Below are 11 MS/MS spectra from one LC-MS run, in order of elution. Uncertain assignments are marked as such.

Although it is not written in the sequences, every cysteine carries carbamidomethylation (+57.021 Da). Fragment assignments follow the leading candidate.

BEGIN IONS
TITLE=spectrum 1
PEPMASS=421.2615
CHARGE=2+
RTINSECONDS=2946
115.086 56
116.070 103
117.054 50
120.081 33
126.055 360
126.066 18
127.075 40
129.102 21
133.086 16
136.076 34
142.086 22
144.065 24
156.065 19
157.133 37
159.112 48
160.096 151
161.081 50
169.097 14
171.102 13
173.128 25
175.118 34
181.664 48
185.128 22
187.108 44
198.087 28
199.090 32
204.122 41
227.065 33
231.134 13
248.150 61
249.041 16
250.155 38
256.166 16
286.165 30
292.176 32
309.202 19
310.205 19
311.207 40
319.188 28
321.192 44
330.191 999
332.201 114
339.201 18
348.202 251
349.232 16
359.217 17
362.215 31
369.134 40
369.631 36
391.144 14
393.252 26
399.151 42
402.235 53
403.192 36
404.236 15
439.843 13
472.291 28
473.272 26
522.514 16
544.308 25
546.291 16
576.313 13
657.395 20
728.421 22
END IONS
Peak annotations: 402.235 is y4 | 473.272 is y5 | 544.308 is y6 | 657.395 is y7 | 185.128 is b2 | 129.102 is y1-H2O | 187.108 is y2-NH3 | 157.133 is a2
Possible identities:
1. IALAAPTGK (strong, 90%)

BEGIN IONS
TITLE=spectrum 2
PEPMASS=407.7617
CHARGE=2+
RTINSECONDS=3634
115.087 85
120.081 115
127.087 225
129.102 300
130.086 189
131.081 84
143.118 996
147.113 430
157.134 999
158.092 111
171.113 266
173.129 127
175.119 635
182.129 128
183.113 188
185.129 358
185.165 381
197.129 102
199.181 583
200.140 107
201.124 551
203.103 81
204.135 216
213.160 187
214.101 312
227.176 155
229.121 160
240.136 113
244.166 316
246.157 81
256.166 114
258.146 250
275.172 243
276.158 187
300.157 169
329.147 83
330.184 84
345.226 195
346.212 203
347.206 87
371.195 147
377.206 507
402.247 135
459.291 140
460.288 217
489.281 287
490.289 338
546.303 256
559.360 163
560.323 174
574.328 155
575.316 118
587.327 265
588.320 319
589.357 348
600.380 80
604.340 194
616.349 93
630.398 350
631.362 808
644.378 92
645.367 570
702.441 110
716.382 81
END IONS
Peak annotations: 175.119 is y1 | 246.157 is y2 | 347.206 is y3 | 460.288 is y4 | 559.360 is y5 | 630.398 is y6 | 185.129 is b2 | 256.166 is b3 | 158.092 is y1-NH3 | 157.134 is a2
Possible identities:
1. ALAVLTAR (very strong, 99%)

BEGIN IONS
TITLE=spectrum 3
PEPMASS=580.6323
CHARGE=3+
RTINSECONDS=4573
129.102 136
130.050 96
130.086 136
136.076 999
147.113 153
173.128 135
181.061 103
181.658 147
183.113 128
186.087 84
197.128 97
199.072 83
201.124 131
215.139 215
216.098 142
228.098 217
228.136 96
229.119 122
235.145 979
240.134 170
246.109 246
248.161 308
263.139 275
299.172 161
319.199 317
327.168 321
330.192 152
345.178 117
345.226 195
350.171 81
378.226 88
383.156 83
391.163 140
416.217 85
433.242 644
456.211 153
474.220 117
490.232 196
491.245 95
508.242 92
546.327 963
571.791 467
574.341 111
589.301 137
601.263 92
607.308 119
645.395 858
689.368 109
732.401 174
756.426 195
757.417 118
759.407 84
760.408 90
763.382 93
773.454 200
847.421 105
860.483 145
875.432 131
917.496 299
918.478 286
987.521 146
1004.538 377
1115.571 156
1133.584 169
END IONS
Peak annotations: 147.113 is y1 | 248.161 is y2 | 319.199 is y3 | 433.242 is y4 | 546.327 is y5 | 645.395 is y6 | 773.454 is y7 | 860.483 is y8 | 1004.538 is y10 | 1133.584 is y11 | 263.139 is b2 | 350.171 is b3 | 508.242 is b5 | 607.308 is b6 | 129.102 is y1-H2O | 130.086 is y1-NH3 | 416.217 is y4-NH3 | 756.426 is y7-NH3 | 378.226 is y7-H2O²⁺ | 987.521 is y10-NH3 | 1115.571 is y11-H2O | 490.232 is b5-H2O | 589.301 is b6-H2O | 235.145 is a2 | 173.128 is int(TV-CO) | 183.113 is int(TV-H2O) | 186.087 is int(NA) | 201.124 is int(TV) | 216.098 is int(SQ) | 228.098 is int(SGT-H2O) | 228.136 is int(QV) | 229.119 is int(VE) | 246.109 is int(SGT) | 299.172 is int(INA) | 345.178 is int(SGTV) | 136.076 is immonium Y
Possible identities:
1. VYSGTVESGSQVINATK (very strong, 99%)

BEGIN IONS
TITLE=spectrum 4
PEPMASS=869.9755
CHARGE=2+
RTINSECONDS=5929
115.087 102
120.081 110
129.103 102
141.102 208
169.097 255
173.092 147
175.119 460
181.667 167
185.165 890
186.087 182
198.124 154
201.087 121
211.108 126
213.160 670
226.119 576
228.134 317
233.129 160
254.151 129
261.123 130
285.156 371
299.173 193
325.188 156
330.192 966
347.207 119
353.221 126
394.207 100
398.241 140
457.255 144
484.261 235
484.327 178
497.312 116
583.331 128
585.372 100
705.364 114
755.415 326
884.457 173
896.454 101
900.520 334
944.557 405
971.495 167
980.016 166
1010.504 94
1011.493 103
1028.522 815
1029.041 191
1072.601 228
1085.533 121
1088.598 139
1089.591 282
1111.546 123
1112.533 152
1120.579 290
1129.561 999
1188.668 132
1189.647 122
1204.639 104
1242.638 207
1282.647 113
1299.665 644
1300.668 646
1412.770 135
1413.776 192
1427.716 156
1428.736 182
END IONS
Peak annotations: 175.119 is y1 | 347.207 is y3 | 484.261 is y4 | 583.331 is y5 | 755.415 is y7 | 884.457 is y8 | 971.495 is y9 | 1028.522 is y10 | 1129.561 is y11 | 1242.638 is y12 | 1299.665 is y13 | 1427.716 is y14 | 213.160 is b2 | 497.312 is b5 | 1010.504 is y10-H2O | 1011.493 is y10-NH3 | 1111.546 is y11-H2O | 1112.533 is y11-NH3 | 1282.647 is y13-NH3 | 705.364 is y14-H2O²⁺ | 185.165 is a2 | 173.092 is int(AT) | 186.087 is int(QG) | 201.087 is int(EA) | 228.134 is int(VQ) | 285.156 is int(VQG) | 299.173 is int(QGI) | 398.241 is int(IVQG) | 1300.668 is y13 isotope
Possible identities:
1. VIVQGITGSEATVHTAR (very strong, 99%)

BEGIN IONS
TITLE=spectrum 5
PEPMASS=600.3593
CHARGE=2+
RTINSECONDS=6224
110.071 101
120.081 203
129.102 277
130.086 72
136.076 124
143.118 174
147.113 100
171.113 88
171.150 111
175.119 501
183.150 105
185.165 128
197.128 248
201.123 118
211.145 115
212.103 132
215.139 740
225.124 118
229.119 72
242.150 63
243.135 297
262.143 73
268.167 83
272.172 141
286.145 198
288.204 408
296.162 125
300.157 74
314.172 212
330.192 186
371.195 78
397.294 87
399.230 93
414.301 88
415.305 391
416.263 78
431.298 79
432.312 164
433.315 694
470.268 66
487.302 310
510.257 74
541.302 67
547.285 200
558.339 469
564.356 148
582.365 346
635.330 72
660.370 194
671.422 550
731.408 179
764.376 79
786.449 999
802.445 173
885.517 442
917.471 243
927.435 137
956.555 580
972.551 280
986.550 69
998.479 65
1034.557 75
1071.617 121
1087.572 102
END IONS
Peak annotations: 175.119 is y1 | 288.204 is y2 | 972.551 is y9 | 1071.617 is y10 | 399.230 is y7-NH3²⁺ | 211.145 is b2-NH3 | 268.167 is b3-NH3
Possible identities:
1. KVGTNVVVDLR (strong, 90%)
Probable second peptide in the scan: ELAVDLAALQR [z=2] - 243.135 is b2 | 314.172 is b3 | 416.263 is y3 | 487.302 is y4 | 558.339 is y5 | 671.422 is y6 | 786.449 is y7 | 885.517 is y8 | 956.555 is y9

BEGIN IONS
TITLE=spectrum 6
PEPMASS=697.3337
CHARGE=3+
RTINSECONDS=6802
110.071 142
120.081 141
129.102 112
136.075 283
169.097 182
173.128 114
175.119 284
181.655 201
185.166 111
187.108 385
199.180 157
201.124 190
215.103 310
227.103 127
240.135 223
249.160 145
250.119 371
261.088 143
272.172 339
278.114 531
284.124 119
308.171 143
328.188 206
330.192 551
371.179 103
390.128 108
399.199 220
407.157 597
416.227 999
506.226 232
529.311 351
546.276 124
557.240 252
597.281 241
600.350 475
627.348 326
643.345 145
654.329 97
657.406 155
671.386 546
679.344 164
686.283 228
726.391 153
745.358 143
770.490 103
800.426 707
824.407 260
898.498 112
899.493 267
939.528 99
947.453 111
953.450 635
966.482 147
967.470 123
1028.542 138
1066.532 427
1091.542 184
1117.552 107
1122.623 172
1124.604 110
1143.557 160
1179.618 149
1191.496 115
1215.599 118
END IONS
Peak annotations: 175.119 is y1 | 416.227 is y4 | 529.311 is y5 | 600.350 is y6 | 671.386 is y7 | 800.426 is y8 | 899.493 is y9 | 1028.542 is y10 | 1143.557 is y11 | 278.114 is b2 | 407.157 is b3 | 506.226 is b4 | 745.358 is b7 | 1191.496 is b11 | 399.199 is y4-NH3 | 261.088 is b2-NH3 | 390.128 is b3-NH3 | 250.119 is a2 | 169.097 is int(PA) | 240.135 is int(PAA) | 557.240 is int(PAAMAD) | 136.075 is immonium Y
Possible identities:
1. NYEVPAAMADEVEAALPGSR (very strong, 99%)

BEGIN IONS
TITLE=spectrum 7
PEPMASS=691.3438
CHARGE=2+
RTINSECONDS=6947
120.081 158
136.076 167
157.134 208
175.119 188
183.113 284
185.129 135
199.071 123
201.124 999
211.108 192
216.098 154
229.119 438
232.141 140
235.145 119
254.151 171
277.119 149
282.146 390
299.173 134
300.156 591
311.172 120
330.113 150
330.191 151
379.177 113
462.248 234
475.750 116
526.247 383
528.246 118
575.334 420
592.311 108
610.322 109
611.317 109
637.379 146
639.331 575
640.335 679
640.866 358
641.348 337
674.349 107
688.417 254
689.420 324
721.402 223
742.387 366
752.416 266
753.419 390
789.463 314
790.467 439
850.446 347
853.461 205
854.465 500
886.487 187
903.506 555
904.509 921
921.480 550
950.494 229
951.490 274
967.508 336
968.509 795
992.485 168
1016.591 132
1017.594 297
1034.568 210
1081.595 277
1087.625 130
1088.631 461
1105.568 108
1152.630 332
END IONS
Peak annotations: 175.119 is y1 | 721.402 is y6 | 850.446 is y7 | 921.480 is y8 | 1034.568 is y9 | 199.071 is b2-H2O | 330.113 is b3-H2O | 120.081 is immonium F
Possible identities:
1. ESMLAESLQFAR (strong, 90%)
Probable second peptide in the scan: EVALNTIIFM(ox)GR [z=2] - 229.119 is b2 | 232.141 is y2 | 300.156 is b3 | 379.177 is y3 | 526.247 is y4 | 639.331 is y5 | 752.416 is y6 | 853.461 is y7 | 967.508 is y8

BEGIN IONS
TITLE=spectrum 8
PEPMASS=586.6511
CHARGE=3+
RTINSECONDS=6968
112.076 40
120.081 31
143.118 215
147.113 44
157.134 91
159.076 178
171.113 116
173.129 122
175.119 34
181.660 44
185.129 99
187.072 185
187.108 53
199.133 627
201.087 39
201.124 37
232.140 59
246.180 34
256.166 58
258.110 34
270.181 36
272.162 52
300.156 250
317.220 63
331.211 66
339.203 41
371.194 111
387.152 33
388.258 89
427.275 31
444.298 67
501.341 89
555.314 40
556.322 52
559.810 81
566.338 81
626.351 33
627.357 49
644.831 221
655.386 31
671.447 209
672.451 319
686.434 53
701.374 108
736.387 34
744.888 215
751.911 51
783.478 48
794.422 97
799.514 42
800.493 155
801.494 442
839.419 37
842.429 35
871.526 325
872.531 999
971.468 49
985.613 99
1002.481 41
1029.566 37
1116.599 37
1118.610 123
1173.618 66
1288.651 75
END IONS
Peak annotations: 175.119 is y1 | 232.140 is y2 | 331.211 is y3 | 444.298 is y4 | 686.434 is y6 | 799.514 is y7 | 1029.566 is y9 | 1116.599 is y10 | 1173.618 is y11 | 1288.651 is y12 | 644.831 is y12²⁺ | 701.374 is y13²⁺ | 744.888 is y14²⁺ | 794.422 is y15²⁺ | 171.113 is b2 | 270.181 is b3 | 736.387 is y14-NH3²⁺ | 339.203 is b4-H2O | 143.118 is a2
Possible identities:
1. AVVSIDGSDDLNKLVGR (very strong, 99%)
Probable second peptide in the scan: DAIAEGILAAVK [z=2] - 147.113 is y1 | 187.072 is b2 | 246.180 is y2 | 300.156 is b3 | 317.220 is y3 | 371.194 is b4 | 388.258 is y4 | 501.341 is y5 | 671.447 is y7 | 800.493 is y8 | 871.526 is y9

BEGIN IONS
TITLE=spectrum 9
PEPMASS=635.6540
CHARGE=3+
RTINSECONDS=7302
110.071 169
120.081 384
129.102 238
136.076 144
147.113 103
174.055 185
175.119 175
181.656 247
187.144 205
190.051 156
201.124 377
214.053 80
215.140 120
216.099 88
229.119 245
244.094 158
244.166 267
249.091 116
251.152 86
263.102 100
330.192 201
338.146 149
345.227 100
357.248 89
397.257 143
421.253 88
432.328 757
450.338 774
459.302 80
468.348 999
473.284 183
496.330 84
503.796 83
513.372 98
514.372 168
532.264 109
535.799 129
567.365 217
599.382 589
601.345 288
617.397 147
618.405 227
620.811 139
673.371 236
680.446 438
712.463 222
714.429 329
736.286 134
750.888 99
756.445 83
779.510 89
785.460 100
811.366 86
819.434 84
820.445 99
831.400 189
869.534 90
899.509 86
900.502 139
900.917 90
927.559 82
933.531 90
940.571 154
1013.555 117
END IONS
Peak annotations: 147.113 is y1 | 397.257 is y3 | 496.330 is y4 | 567.365 is y5 | 680.446 is y6 | 779.510 is y7 | 249.091 is b2 | 736.286 is b6 | 129.102 is y1-H2O | 110.071 is immonium H | 120.081 is immonium F
Possible identities:
1. TM(ox)TEEQFDQVIAVHLK (strong, 90%)
Probable second peptide in the scan: WDATATELNNALQNLAR [z=3] - 175.119 is y1 | 473.284 is y4 | 601.345 is y5 | 714.429 is y6 | 785.460 is y7 | 899.509 is y8 | 1013.555 is y9

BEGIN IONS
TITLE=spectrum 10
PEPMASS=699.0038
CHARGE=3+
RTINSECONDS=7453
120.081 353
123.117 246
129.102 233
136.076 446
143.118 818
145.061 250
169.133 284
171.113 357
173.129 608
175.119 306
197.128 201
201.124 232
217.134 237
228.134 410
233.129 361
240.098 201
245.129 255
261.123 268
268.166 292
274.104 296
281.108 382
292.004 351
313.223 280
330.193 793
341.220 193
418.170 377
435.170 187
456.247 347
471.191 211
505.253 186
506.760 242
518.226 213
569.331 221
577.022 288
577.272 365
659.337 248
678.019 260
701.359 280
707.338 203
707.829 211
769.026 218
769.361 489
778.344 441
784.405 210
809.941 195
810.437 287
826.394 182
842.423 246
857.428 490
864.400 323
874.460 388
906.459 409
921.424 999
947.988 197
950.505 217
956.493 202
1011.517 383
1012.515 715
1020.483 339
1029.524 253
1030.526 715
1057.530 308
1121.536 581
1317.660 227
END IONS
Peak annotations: 864.400 is y6 | 921.424 is y7 | 1020.483 is y8 | 1121.536 is y9 | 1317.660 is y11 | 659.337 is y11²⁺ | 145.061 is b2 | 274.104 is b3 | 518.226 is b5 | 778.344 is b7 | 129.102 is y1-H2O | 261.123 is y2-NH3 | 857.428 is y7-CH4SO | 956.493 is y8-CH4SO | 120.081 is immonium F | 136.076 is immonium Y
Possible identities:
1. SGEPFPYPVTVGYM(ox)YIMK (weak, 60%)
2. SGEPFPYPVTVGYMYIM(ox)K (very weak, 30%)
Same sequence; the site is what is uncertain.

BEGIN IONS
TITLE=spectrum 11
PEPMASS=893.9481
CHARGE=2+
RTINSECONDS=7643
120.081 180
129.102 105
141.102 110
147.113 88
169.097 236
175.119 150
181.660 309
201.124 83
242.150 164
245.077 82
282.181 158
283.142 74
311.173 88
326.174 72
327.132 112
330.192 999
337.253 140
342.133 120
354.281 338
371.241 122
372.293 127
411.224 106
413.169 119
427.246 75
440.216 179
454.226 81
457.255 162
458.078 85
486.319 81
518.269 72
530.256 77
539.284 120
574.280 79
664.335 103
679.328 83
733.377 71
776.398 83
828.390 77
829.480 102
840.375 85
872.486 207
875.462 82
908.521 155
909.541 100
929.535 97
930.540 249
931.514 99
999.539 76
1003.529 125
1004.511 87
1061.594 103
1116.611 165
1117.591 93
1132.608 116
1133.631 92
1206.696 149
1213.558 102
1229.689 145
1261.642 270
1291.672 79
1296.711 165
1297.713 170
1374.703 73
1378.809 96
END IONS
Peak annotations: 147.113 is y1 | 829.480 is y8 | 1132.608 is y11 | 1261.642 is y12 | 245.077 is b2 | 342.133 is b3 | 413.169 is b4 | 129.102 is y1-H2O | 457.255 is y9-NH3²⁺
Possible identities:
1. DEPAIEAMTAEIQAAVK (very strong, 99%)
Probable second peptide in the scan: SGDGAGILIQVPDEFLR [z=2] - 175.119 is y1 | 776.398 is y6 | 875.462 is y7 | 1003.529 is y8 | 1116.611 is y9 | 1229.689 is y10

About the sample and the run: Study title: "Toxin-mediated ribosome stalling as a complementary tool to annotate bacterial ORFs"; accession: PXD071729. In terms of species, the sample is from Mycobacterium tuberculosis H37Rv. The peptides result from digestion with trypsin. Instrument used: Orbitrap Eclipse.